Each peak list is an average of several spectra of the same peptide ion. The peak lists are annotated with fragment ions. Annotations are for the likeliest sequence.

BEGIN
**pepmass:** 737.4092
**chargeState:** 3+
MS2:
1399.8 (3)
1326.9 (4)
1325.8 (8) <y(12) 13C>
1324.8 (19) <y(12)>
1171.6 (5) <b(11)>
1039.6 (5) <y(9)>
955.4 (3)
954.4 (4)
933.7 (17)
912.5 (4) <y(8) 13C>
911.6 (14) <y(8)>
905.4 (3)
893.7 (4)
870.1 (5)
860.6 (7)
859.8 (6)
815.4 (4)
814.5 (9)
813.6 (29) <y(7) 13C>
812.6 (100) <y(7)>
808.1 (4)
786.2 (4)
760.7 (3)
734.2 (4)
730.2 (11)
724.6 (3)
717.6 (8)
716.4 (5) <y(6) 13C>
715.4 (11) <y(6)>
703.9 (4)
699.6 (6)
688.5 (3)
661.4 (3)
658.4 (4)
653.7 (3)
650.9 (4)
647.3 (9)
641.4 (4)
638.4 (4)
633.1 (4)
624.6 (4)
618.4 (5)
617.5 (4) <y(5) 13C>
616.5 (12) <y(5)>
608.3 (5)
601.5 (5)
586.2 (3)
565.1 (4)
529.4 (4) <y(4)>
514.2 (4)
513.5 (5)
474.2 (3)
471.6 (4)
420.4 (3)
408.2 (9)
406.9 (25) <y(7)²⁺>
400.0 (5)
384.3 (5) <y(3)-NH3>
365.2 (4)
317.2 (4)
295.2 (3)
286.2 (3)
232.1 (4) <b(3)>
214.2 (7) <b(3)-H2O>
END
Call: GSSL[Label:13C(6)]M[Oxidation]FLKPGMQVPVSQLIR
Match confidence: 50%
Also possible: GSSL[Label:13C(6)]MFLKPGM[Oxidation]QVPVSQLIR 40%
Protein: D-alanyl-D-alanine carboxypeptidase DacA (dacA, P0AEB2)
Protein's organism: Escherichia coli

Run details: The sample was obtained from Escherichia coli. Fragmented using HCD. The fragment scans are low resolution (about ±0.5 m/z).